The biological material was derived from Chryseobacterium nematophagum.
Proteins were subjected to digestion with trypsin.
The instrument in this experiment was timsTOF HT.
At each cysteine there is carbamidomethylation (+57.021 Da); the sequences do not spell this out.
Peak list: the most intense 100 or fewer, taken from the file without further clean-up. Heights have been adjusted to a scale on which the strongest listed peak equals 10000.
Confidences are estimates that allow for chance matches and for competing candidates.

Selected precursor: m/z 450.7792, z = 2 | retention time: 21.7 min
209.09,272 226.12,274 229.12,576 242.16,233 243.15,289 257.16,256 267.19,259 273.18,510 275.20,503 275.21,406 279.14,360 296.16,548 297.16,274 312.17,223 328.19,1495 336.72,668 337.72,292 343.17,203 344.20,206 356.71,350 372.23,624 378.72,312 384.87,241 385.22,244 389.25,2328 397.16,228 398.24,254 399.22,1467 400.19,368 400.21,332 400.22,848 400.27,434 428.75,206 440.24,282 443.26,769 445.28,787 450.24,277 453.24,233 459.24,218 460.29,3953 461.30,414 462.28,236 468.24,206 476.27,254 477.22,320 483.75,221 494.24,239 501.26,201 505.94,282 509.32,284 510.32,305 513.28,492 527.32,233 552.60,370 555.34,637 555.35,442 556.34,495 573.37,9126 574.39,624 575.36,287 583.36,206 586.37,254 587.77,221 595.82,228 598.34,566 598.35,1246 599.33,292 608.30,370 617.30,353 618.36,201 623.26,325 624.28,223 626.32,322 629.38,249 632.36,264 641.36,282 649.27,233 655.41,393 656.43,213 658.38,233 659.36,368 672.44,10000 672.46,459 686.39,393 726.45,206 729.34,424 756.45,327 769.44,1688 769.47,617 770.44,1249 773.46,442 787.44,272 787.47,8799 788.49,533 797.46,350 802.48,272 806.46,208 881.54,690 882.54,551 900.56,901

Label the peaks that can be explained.
275.21 -> y2 | 389.25 -> y3 | 460.29 -> y4 | 573.37 -> y5 | 672.44 -> y6 | 336.72 -> y6(2+) | 787.47 -> y7 | 229.12 -> b2 | 328.19 -> b3 | 372.23 -> y3-NH3 | 443.26 -> y4-NH3 | 655.41 -> y6-NH3 | 769.47 -> y7-H2O | 243.15 -> NK internal | 398.24 -> VLAN internal | 399.22 -> DVLA internal | 400.22 -> DVLA internal+i

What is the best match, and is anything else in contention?
LDVLANKK [near certain, 99%]

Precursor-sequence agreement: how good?
A theoretical m/z of 450.7793 puts the error at -0.2 ppm.